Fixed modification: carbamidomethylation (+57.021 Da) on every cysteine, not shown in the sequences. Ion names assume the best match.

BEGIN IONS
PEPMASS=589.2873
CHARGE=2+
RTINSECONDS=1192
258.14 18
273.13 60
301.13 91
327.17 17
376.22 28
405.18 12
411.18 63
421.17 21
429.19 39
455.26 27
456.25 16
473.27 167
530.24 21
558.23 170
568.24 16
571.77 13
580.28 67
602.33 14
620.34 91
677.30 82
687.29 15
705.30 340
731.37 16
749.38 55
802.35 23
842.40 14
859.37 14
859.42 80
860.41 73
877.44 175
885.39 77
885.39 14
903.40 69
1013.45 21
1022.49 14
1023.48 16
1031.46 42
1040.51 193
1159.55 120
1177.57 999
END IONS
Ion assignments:
y3	376.22
y4	473.27
y5	620.34
y6	749.38
y7	877.44
y8	1040.51
b2	301.13
b3	429.19
b4	558.23
b5	705.30
b6	802.35
b7	903.40
b8	1031.46
y2-NH3	258.14
y4-H2O	455.26
y4-NH3	456.25
y5-H2O	602.33
y6-H2O	731.37
y7-NH3	860.41
y8-H2O	1022.49
y8-NH3	1023.48
b3-H2O	411.18
b5-H2O	687.29
b7-H2O	885.39
b8-H2O	1013.45
a2	273.13
a4	530.24
a5	677.30
parent-H2O++	580.28
parent	1177.57
PTQ internal	327.17
QEF internal	405.18
YQE internal	421.17
YQEF internal	568.24
Interpretation: HYQEFPTQK
Assignment confidence: confident
Not ruled out: -
PTMs: none; Chemical formula: C54H76N14O16; Calculated monoisotopic mass: 1176.5564 Da; Bonds covered: 8 of 8; Precursor neutral mass: 1176.560 Da; Residues the ladder does not order: none

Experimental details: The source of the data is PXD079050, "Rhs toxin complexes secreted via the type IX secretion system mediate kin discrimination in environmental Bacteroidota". Sample origin: Chryseobacterium nematophagum. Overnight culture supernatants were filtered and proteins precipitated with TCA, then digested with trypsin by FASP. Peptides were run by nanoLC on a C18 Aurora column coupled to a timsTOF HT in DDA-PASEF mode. Experimental condition: material: culture supernatant (secreted proteins); genotype: wild type; time: overnight culture; extract: TCA precipitation. Proteolytic enzyme: trypsin. These spectra were measured on timsTOF HT.